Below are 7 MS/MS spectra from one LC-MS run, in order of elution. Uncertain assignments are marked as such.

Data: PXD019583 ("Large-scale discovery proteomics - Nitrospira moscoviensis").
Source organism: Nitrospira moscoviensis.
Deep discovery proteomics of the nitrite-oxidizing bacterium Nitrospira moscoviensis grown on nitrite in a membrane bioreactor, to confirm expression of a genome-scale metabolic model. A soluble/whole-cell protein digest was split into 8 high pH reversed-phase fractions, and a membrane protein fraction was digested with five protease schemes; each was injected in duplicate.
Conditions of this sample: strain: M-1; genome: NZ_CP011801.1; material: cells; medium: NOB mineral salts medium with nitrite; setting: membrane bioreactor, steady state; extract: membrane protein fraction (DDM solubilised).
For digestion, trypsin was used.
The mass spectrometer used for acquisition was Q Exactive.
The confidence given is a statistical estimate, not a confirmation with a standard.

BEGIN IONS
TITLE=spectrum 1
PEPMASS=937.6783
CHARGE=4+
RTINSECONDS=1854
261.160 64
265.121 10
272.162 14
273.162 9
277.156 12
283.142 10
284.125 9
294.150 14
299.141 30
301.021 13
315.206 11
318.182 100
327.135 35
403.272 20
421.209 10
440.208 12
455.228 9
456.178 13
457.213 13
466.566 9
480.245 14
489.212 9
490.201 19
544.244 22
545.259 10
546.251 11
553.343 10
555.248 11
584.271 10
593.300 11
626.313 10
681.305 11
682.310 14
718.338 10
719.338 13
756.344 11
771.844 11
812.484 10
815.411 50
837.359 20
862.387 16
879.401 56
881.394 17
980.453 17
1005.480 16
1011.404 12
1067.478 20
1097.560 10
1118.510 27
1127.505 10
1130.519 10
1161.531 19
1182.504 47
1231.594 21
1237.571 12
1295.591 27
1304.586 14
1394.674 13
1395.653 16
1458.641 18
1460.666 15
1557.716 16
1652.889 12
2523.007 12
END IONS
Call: LFGLTGNEGNHGEDVKEYYYYLDSTPTHSYM[+15.9949]K as its M+3 isotope (confidence 45%) / LFGLTGN[+0.9840]EGNHGEDVKEYYYYLDSTPTHSYM[+15.9949]K as its M+2 isotope (confidence 20%) / LFGLTGNEGN[+0.9840]HGEDVKEYYYYLDSTPTHSYM[+15.9949]K as its M+2 isotope (confidence 20%)
Deamidation and a 13C precursor both add about 1 Da.
Peak identities, assuming the first:
ion	m/z
b(2)+	261.16
int. GLT	272.16
y(2)+	294.15
b(3)+	318.18
int. KEY	421.21
y(7)++	440.21
int. EYY	456.18
y(3)+	457.21
y(4)-CH4SO+	480.25
int. THSY	489.21
int. YYY	490.20
y(4)+	544.24
int. YYLD	555.25
int. KEYY	584.27
y(5)+	681.31
y(5)+ M+1	682.31
y(7)-CH4SO+	815.41
y(7)-NH3+	862.39
y(7)+	879.40
y(8)+	980.45
y(9)+	1067.48
y(10)-CH4SO+	1118.51
y(10)+	1182.50
y(11)-CH4SO+	1231.59
y(11)+	1295.59
y(12)+	1458.64
y(13)-CH4SO+	1557.72

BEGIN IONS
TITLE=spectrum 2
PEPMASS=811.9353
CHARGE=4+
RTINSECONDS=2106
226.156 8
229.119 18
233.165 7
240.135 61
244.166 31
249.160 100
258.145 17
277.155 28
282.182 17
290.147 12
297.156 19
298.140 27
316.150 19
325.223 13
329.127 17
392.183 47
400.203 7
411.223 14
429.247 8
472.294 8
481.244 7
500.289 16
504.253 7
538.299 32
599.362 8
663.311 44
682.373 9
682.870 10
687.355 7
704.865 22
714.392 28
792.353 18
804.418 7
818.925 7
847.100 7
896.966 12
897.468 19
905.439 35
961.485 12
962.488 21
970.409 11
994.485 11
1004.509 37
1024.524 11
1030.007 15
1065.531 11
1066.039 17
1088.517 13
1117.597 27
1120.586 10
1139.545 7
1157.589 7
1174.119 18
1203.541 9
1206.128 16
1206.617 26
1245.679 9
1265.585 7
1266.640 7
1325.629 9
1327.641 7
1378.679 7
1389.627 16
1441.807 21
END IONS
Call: YLDLSIKPPSAQM[+15.9949]AAAEPVKIVIEPFEDR as its M+1 isotope (confidence 98%)
Backbone bonds with an ion: 12 of 28 | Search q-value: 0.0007
Peak identities:
ion	m/z
a(2)+	249.16
b(2)+	277.16
y(2)+	290.15
int. AEP	298.14
int. DLS	316.15
int. PVK	325.22
b(3)+	392.18
int. PPSAQ	481.24
y(5)+	663.31
y(6)+	792.35
y(22)+++	804.42
y(7)+	905.44
y(8)+	1004.51
y(9)+	1117.60
y(21)++	1157.59
y(22)-CH4SO++	1174.12
y(22)++	1206.13
y(10)+	1245.68
y(12)+	1441.81

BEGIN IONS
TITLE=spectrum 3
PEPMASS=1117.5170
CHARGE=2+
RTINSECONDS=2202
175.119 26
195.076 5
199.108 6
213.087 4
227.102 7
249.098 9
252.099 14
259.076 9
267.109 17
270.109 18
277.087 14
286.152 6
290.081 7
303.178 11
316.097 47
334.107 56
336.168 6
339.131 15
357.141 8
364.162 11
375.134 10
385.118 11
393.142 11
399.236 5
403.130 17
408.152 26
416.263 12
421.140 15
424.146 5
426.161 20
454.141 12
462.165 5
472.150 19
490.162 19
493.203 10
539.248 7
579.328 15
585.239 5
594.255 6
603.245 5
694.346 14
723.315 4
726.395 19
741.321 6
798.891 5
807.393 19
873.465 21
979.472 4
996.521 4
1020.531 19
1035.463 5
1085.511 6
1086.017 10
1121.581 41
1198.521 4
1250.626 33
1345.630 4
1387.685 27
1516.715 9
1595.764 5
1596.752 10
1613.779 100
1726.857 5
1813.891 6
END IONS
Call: [+27.9949]-M[+15.9949]TGSSLPEHETFFFYLQR (confidence 90%)
Backbone bonds with an ion: 16 of 17 | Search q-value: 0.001
Peak identities:
ion	m/z
y(1)+	175.12
int. PE-CO	199.11
b(2)-CH4SO+	213.09
int. PE	227.10
int. EH-H2O	249.10
b(2)-H2O+	259.08
int. EH	267.11
b(3)-CH4SO+	270.11
b(2)+	277.09
y(2)-NH3+	286.15
y(2)+	303.18
b(3)-H2O+	316.10
b(3)+	334.11
b(4)-CH4SO+	357.14
int. PEH	364.16
a(4)+	393.14
y(3)-NH3+	399.24
b(4)-H2O+	403.13
y(3)+	416.26
b(4)+	421.14
b(5)-H2O+	490.16
int. PEHE	493.20
y(4)+	579.33
int. PEHET	594.26
b(6)-H2O+	603.25
y(10)++	694.35
y(5)+	726.40
int. PEHETF	741.32
y(12)++	807.39
y(6)+	873.47
y(16)++	979.47
y(7)+	1020.53
y(8)+	1121.58
y(9)+	1250.63
y(10)+	1387.69
y(11)+	1516.72
y(12)-H2O+	1595.76
y(12)-NH3+	1596.75
y(12)+	1613.78
y(13)+	1726.86
y(14)+	1813.89

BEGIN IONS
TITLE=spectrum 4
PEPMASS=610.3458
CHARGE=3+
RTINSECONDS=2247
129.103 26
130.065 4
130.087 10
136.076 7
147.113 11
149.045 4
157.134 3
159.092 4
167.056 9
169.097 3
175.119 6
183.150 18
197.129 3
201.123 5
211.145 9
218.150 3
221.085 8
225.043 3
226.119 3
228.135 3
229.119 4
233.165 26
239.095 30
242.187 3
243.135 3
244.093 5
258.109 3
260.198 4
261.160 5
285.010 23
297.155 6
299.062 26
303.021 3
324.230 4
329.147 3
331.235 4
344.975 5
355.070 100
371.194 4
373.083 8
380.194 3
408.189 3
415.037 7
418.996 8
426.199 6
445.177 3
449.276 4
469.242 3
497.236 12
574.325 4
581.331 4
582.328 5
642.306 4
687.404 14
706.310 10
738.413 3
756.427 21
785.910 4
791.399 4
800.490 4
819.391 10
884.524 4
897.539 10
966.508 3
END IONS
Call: [+27.9949]-ISSM[+15.9949]KDLLPILEQVAK (confidence 90%)
Backbone bonds with an ion: 9 of 15 | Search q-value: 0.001
Peak identities:
ion	m/z
y(1)-H2O+	129.10
y(1)-NH3+	130.09
y(1)+	147.11
a(2)+	201.12
y(2)+	218.15
b(2)+	229.12
b(4)-H2O+	445.18
y(8)++	449.28
y(5)+	574.33
y(6)+	687.40
b(6)+	706.31
a(7)+	791.40
y(7)+	800.49
b(7)+	819.39
y(8)+	897.54

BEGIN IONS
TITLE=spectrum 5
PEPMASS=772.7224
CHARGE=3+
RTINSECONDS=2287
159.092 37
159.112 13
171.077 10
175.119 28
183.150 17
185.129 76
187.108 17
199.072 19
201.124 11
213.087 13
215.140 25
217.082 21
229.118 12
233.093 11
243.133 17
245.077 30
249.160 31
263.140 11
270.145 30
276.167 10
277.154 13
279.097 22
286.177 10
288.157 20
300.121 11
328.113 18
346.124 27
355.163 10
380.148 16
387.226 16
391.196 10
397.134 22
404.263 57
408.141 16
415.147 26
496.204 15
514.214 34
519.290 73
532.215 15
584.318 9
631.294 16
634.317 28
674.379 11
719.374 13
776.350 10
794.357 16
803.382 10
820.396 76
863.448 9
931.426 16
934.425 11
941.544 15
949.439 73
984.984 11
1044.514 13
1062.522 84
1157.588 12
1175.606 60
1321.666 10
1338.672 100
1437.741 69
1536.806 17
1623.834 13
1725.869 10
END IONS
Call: ALYN[+0.9840]ETSVVYLLEWDDRTK (confidence 50%)
Peak identities:
ion	m/z
imm W	159.09
int. SV-CO	159.11
b(2)+	185.13
int. SV	187.11
int. LE-CO	215.14
int. N[+0.9840]E-CO	217.08
int. LE	243.13
int. N[+0.9840]E	245.08
int. LY-CO	249.16
int. VY	263.14
int. TSV-H2O	270.15
int. LY	277.15
int. YN[+0.9840]	279.10
int. SVV	286.18
int. TSV	288.16
int. N[+0.9840]ET-H2O	328.11
int. N[+0.9840]ET	346.12
int. TSVV	387.23
y(3)+	404.26
int. YN[+0.9840]E	408.14
y(4)+	519.29
y(5)+	634.32
y(11)++	719.37
y(6)+	820.40
y(7)-H2O+	931.43
y(7)+	949.44
y(16)++	984.98
y(8)-H2O+	1044.51
y(8)+	1062.52
y(9)-H2O+	1157.59
y(9)+	1175.61
y(10)+	1338.67
y(11)+	1437.74
y(12)+	1536.81
y(13)+	1623.83

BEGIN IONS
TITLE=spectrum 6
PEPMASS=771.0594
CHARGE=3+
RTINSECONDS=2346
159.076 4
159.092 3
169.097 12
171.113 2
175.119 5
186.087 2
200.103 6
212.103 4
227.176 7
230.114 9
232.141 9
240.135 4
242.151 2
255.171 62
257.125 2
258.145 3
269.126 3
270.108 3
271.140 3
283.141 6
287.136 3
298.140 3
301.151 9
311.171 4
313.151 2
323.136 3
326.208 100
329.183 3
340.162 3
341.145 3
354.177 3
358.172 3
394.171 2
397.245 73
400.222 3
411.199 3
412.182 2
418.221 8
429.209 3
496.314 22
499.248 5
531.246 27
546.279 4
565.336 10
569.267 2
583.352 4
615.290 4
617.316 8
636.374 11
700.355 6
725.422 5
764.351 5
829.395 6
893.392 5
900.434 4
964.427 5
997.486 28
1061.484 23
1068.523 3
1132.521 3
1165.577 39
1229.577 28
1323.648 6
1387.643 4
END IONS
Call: [+27.9949]-IIAAVSAAAQGTPAPAEM[+15.9949]AQWGR (confidence 90%)
Backbone bonds with an ion: 19 of 22 | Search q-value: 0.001
Peak identities:
ion	m/z
int. SA	159.08
imm W	159.09
int. PA	169.10
int. AV	171.11
y(1)+	175.12
int. QG	186.09
int. AQ	200.10
int. SAA-H2O	212.10
a(2)+	227.18
int. SAA	230.11
y(2)+	232.14
int. APA	240.14
int. AAV	242.15
b(2)+	255.17
int. AQG	257.13
int. AVS	258.15
int. QGT-H2O	269.13
int. AAQ	271.14
int. QGT	287.14
int. PAE	298.14
int. SAAA	301.15
b(3)+	326.21
int. AAVS	329.18
int. AQGT	358.17
b(4)+	397.25
y(3)+	418.22
b(5)+	496.31
y(9)-CH4SO++	499.25
y(9)++	531.25
y(4)+	546.28
b(6)-H2O+	565.34
b(6)+	583.35
y(11)++	615.29
y(5)+	617.32
b(7)-H2O+	636.37
y(6)-CH4SO+	700.36
b(8)+	725.42
y(6)+	764.35
y(16)++	829.40
y(7)+	893.39
y(8)-CH4SO+	900.43
y(8)+	964.43
y(9)-CH4SO+	997.49
y(9)+	1061.48
y(10)-CH4SO+	1068.52
y(10)+	1132.52
y(11)-CH4SO+	1165.58
y(11)+	1229.58
y(13)-CH4SO+	1323.65
y(13)+	1387.64

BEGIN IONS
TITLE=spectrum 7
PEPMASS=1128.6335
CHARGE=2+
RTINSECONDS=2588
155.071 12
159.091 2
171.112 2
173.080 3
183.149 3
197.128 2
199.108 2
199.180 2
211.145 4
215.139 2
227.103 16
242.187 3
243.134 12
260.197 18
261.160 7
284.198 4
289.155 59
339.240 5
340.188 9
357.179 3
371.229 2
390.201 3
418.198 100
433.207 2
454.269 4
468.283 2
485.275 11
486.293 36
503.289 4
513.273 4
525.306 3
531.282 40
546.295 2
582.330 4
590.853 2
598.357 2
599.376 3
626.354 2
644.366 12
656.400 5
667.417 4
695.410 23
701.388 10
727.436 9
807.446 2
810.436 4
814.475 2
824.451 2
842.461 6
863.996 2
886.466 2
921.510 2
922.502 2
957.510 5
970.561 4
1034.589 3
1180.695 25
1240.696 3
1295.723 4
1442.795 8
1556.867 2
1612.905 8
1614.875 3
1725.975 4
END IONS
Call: [+27.9949]-FLEILGIFDPLKDAGLPELK (confidence 90%)
Backbone bonds with an ion: 15 of 19 | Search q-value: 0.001
Peak identities:
ion	m/z
int. LG	171.11
int. PL-CO	183.15
int. PE-CO	199.11
int. PL	211.15
int. LE-CO	215.14
int. PE	227.10
y(2)-H2O+	242.19
int. LE	243.13
y(2)+	260.20
a(2)+	261.16
int. ILG	284.20
b(2)+	289.16
int. PLK	339.24
int. LPE	340.19
int. DAGL	357.18
y(3)-H2O+	371.23
a(3)+	390.20
b(3)+	418.20
int. GIFD	433.21
int. DPLK	454.27
y(4)-H2O+	468.28
y(4)+	486.29
a(4)+	503.29
b(4)-H2O+	513.27
int. PLKDA	525.31
b(4)+	531.28
int. PLKDAG	582.33
y(11)++	590.85
y(5)+	599.38
b(5)-H2O+	626.35
b(5)+	644.37
y(6)+	656.40
b(6)+	701.39
y(7)+	727.44
b(7)+	814.48
y(8)-H2O+	824.45
y(8)+	842.46
y(9)+	970.56
y(11)+	1180.70
y(12)+	1295.72
y(13)+	1442.80
y(15)+	1612.91
y(16)+	1725.98